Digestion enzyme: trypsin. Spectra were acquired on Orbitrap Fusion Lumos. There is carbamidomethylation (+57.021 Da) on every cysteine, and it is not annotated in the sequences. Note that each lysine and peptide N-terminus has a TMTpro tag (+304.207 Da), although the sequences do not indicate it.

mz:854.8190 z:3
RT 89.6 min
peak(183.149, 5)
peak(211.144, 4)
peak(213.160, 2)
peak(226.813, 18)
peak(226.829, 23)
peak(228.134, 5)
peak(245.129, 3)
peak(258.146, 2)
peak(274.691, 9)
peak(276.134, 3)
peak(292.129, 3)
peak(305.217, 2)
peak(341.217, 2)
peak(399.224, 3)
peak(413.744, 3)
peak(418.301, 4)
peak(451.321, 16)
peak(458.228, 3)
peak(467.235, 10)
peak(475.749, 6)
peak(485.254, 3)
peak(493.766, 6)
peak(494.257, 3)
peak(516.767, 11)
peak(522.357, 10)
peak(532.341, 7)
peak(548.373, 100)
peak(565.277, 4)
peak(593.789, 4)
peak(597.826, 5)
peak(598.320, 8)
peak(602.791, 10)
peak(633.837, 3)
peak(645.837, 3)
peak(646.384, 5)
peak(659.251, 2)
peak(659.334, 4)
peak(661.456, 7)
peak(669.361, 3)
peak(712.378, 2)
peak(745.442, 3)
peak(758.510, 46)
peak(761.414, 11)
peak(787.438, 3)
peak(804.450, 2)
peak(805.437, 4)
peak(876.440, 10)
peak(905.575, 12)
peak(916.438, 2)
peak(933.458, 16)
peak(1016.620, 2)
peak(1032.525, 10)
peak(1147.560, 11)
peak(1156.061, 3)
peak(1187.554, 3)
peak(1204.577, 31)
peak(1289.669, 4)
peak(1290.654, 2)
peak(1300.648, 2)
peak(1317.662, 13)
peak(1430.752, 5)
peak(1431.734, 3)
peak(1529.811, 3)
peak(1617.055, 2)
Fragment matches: int. PL-28 (183.15); int. PL (211.14); int. LV (213.16); int. VQ (228.13); int. FP (245.13); y2^2 (274.69); int. QF (276.13); whole tag (305.22); int. LVQ (341.22); int. DGIL (399.22); b1 (418.30); y1 (451.32); b2 (532.34); y2 (548.37); b3 (646.38); y3 (661.46); y4 (758.51); b4 (761.41); b5 (876.44); y5 (905.58); b6-17 (916.44); b6 (933.46); y6-17 (1016.62); b7 (1032.53); b8 (1147.56); b9-17 (1187.55); b9 (1204.58); a10 (1289.67); b10-17 (1300.65); b10 (1317.66); b11 (1430.75); b12 (1529.81)
Top hit: LNNDN[Deamidated]GVDGILVQFPLPK - 0.99
PTMs: deamidation on N5
Formula: C104[13C]14H190N24[15N]4O34
Calculated monoisotopic mass: 2561.4350 Da
Bonds covered: 17 of 17
From protein: Bifunctional protein FolD (folD, Q6MI74)
Precursor neutral mass: 2561.435 Da